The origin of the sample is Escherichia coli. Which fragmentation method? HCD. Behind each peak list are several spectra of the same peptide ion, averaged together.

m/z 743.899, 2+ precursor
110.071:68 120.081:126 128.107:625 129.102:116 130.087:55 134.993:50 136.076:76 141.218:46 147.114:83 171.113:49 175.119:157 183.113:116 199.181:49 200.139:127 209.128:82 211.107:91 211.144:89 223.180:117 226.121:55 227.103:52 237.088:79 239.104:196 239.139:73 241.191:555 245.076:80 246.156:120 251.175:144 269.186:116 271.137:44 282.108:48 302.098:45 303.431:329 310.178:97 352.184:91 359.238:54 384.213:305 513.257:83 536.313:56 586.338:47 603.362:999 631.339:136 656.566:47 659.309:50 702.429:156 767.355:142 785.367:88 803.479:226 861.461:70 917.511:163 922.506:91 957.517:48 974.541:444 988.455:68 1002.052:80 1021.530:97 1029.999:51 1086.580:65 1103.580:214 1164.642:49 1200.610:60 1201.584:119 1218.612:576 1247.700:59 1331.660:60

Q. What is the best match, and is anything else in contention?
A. [+42.0106]-LLDEGNTVPFIAR (very strong)

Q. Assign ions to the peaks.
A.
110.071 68 unknown
120.081 126 imm F
128.107 625 a1
129.102 116 unknown
130.087 55 unknown
134.993 50 unknown
136.076 76 unknown
141.218 46 unknown
147.114 83 unknown
171.113 49 unknown
175.119 157 y1
183.113 116 unknown
199.181 49 unknown
200.139 127 unknown
209.128 82 unknown
211.107 91 unknown
211.144 89 unknown
223.180 117 unknown
226.121 55 unknown
227.103 52 unknown
237.088 79 unknown
239.104 196 unknown
239.139 73 unknown
241.191 555 a2
245.076 80 internal DE
246.156 120 y2
251.175 144 b2-H2O
269.186 116 b2
271.137 44 unknown
282.108 48 unknown
302.098 45 internal DEG
303.431 329 unknown
310.178 97 unknown
352.184 91 unknown
359.238 54 y3
384.213 305 b3
513.257 83 b4
536.313 56 unknown
586.338 47 y5-NH3
603.362 999 y5
631.339 136 unknown
656.566 47 unknown
659.309 50 unknown
702.429 156 y6
767.355 142 b7-H2O
785.367 88 b7
803.479 226 y7
861.461 70 unknown
917.511 163 unknown
922.506 91 unknown
957.517 48 y9-NH3
974.541 444 y9
988.455 68 unknown
1002.052 80 unknown
1021.530 97 unknown
1029.999 51 unknown
1086.580 65 unknown
1103.580 214 y10
1164.642 49 unknown
1200.610 60 y11-H2O
1201.584 119 y11-NH3
1218.612 576 y11
1247.700 59 unknown
1331.660 60 unknown

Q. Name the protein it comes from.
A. Protein YhgF (yhgF, P46837), residues 27 to 39.

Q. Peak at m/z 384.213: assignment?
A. The ion b3 gives the peak at m/z 384.213; it corresponds to the first 3 residues (LLD), charge 1+.

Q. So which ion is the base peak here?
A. What appears at m/z 603.362 is y5, namely the last 5 residues (PFIAR), charge 1+.